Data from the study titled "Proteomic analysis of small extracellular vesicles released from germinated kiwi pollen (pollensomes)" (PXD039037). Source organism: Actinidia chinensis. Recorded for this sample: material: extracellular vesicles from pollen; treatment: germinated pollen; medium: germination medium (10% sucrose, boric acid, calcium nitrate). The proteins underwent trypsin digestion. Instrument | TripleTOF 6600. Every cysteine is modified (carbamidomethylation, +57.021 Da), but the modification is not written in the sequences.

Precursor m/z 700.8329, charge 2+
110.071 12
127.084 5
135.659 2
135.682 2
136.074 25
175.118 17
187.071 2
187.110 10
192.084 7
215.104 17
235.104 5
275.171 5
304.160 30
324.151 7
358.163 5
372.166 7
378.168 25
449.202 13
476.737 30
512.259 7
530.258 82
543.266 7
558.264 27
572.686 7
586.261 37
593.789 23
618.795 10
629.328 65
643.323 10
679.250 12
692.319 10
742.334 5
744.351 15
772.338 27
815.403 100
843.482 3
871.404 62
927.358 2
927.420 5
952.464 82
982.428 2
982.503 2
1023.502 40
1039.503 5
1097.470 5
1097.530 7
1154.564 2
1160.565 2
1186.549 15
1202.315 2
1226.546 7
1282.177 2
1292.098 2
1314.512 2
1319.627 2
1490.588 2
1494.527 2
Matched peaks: 175.118 (y1), 304.160 (y2), 530.258 (y4), 629.328 (y5), 815.403 (y6), 952.464 (y7), 476.737 (y7++), 1023.502 (y8), 512.259 (y8++), 1186.549 (y9), 593.789 (y9++), 643.323 (y10++), 215.104 (b2), 378.168 (b3), 449.202 (b4), 586.261 (b5), 772.338 (b6), 871.404 (b7), 1226.546 (b10), 187.110 (a2), 558.264 (a5), 744.351 (a6), 692.319 (prec-NH3++), 372.166 (YAH internal), 110.071 (H immonium), 136.074 (Y immonium)
Sequence: DVYAHWVPEER [0.99]
Theoretical neutral mass: 1399.6521 Da
Share of listed intensity explained: 85%
Bond coverage: 9 of 10
Observed mass: 1399.651 Da
Residues the ladder does not order: P8-E9